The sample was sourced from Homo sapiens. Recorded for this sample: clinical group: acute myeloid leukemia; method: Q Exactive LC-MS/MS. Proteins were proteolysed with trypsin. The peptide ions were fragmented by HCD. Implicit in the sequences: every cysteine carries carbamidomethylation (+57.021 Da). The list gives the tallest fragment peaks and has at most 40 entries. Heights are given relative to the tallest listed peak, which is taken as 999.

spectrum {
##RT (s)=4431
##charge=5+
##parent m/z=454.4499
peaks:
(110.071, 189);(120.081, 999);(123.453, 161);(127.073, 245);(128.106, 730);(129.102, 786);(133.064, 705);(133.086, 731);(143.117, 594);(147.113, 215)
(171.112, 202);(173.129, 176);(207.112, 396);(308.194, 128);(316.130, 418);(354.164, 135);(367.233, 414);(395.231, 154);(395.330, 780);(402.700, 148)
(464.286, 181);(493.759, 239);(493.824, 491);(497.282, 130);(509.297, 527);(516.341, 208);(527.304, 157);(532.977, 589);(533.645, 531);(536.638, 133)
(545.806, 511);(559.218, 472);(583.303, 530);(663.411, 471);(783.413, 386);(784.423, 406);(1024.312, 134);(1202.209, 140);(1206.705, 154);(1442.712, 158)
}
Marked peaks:
y1 147.113
y4 516.341
y5 663.411
y9++ 545.806
y13+++ 509.297
y14+++ 532.977
b2 316.130
b4 559.218
y1-H2O 129.102
a1 128.106
imm(H) 110.071
imm(F) 120.081
Hits: {"[+42.0106]-LCENIAGHLKDAQIFIQKK": 0.90}
Modifications: acetylation on the N-terminus
Explained intensity: 41%
Taxon: Homo sapiens
Precursor neutral mass: 2267.213 Da
Residues the ladder does not order: L1-C2, E3-N4, G7-K10, D11-I14, I16-K18